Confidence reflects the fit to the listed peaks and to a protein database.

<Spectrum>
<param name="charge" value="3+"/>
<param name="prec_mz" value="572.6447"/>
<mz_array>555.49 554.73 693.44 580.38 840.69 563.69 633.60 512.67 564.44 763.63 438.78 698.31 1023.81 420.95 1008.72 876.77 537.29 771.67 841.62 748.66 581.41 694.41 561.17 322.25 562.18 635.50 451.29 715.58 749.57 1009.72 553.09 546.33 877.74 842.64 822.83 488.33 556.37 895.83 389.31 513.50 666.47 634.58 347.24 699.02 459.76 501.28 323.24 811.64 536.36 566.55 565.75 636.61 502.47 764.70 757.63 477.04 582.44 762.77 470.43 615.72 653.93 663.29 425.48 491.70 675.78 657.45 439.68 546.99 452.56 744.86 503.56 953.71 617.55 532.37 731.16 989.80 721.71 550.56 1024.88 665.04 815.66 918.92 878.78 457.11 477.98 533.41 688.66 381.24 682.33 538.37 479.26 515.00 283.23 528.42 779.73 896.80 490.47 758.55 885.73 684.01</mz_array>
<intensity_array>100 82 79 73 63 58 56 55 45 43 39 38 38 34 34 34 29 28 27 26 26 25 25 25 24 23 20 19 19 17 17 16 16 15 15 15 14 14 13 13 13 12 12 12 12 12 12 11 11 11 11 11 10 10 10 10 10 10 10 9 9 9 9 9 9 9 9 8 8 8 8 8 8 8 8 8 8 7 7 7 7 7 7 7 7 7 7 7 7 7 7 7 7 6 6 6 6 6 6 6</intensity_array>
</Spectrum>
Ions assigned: {"y2": 322.25, "y6 2+": 420.95, "b8 2+": 438.78, "y3": 451.29, "b9 2+": 512.67, "y4": 580.38, "y4 isotope": 581.41, "b11 2+": 633.60, "y5": 693.44, "y5 isotope": 694.41, "b12 2+": 698.31, "b7": 763.63, "b7 isotope": 764.70, "b13 2+": 771.67, "y6": 840.69, "y6 isotope": 841.62, "b8": 876.77, "b8 isotope": 877.74, "y7": 953.71, "b9": 1023.81, "b9 isotope": 1024.88}
Best match: KPATAFFIFLEEFR [near certain, 99%]
Monoisotopic mass: 1714.9083 Da; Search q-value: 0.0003; Stretches of unproven order: K1-F7

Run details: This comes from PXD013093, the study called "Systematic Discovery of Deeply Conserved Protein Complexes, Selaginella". Biological source: Selaginella moellendorffii. Experimental condition: run type: fraction series; material: green tissue; extract: native protein extract, size exclusion chromatography; fraction: SEC fraction 06. Digestion protease: trypsin. The experiment used Orbitrap Fusion Lumos as its mass spectrometer. The fragment scans are low resolution (about ±0.5 m/z).